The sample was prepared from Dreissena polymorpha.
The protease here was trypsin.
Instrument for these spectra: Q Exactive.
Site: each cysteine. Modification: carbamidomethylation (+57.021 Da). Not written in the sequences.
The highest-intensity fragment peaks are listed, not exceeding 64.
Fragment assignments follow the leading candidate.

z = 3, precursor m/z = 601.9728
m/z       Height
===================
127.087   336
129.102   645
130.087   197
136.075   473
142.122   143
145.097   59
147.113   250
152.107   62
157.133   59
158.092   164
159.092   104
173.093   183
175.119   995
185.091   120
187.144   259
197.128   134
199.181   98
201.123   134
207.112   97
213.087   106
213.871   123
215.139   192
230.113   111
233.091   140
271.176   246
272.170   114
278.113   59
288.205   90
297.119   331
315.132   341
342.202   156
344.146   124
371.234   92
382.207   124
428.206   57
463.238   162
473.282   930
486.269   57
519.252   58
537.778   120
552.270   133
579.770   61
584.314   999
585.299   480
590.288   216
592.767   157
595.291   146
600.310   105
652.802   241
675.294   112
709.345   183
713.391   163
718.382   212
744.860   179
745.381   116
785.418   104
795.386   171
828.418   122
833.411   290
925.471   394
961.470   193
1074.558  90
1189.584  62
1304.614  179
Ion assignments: y1 175.119, y4 519.252, y5 590.288, y6 718.382, y7 833.411, y8 961.470, y9 1074.558, y9++ 537.778, y10 1189.584, y10++ 595.291, y11 1304.614, y11++ 652.802, y12++ 709.345, y13++ 744.860, y14++ 795.386, b2 215.139, y1-NH3 158.092, b2-H2O 197.128, a2 187.144, internal IDD 344.146
ID: LTTAIDDLQDKANTER [0.99]
Chemical formula: C74H126N22O30
Calculated mass: 1802.9010 Da
Mass error: -2.5 ppm
Bonds covered: 12 of 15
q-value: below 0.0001
Source protein: Uncharacterized protein (DPMN_078545, A0A9D3YQP5)
Position in protein: 52-67
Organism: Dreissena polymorpha
Precursor neutral mass: 1802.897 Da
Order not fixed by the main ion series: L1-T2, N13-E15